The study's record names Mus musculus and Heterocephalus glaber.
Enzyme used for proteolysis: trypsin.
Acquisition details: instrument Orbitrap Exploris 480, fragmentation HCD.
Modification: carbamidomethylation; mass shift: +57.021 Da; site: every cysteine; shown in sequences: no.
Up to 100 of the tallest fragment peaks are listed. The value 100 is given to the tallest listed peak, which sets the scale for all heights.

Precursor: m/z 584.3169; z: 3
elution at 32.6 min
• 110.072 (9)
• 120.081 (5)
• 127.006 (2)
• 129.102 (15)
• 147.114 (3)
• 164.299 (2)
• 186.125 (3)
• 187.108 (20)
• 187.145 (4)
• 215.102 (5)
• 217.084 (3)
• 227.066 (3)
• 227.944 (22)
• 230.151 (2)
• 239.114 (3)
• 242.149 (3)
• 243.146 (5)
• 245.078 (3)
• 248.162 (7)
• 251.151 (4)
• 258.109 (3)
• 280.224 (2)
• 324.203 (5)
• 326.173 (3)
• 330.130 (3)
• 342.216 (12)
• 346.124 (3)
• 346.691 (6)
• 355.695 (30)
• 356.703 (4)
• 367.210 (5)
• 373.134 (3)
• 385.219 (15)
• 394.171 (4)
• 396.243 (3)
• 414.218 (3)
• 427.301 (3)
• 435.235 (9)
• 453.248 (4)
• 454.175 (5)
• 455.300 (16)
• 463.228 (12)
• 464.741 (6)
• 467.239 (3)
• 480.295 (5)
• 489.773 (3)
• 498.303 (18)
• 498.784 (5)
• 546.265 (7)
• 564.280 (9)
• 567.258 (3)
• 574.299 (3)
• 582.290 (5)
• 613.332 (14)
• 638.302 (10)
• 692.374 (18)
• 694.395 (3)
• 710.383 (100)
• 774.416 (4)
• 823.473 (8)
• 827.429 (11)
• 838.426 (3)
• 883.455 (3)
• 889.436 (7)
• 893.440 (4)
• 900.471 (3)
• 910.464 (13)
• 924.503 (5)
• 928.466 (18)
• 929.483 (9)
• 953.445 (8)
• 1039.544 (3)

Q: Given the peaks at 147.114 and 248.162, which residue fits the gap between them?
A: The match is threonine (T): gap 101.048, residue mass 101.048.

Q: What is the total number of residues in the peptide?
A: Length: 16 residues.

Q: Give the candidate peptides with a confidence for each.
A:
* GGKVLQEDTLPDLHTK	confident, 99%

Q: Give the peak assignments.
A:
ion	m/z
imm H	110.072
y1-H2O	129.102
y1	147.114
int. GK	186.125
int. DT	217.084
int. ED-H2O	227.066
y2-H2O	230.151
int. HT	239.114
int. LQ	242.149
b3	243.146
int. ED	245.078
y2	248.162
int. LH	251.151
int. QE	258.109
b4-H2O	324.203
int. LPD	326.173
b4	342.216
int. EDT	346.124
y6-H2O(2+)	346.691
y6(2+)	355.695
b7(2+)	356.703
y3-H2O	367.210
int. QED	373.134
y3	385.219
b8(2+)	414.218
a5	427.301
b5	455.300
int. PDLH	463.228
b9(2+)	464.741
y4-H2O	480.295
y4	498.303
int. PDLHT	564.280
y5	613.332
y6-H2O	692.374
b7-H2O	694.395
y6	710.383
y7	823.473
b8	827.429
b9-H2O	910.464
b9	928.466
y9	1039.544

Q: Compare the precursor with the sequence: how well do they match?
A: theoretical_mz=584.3160; error=+1.6 ppm.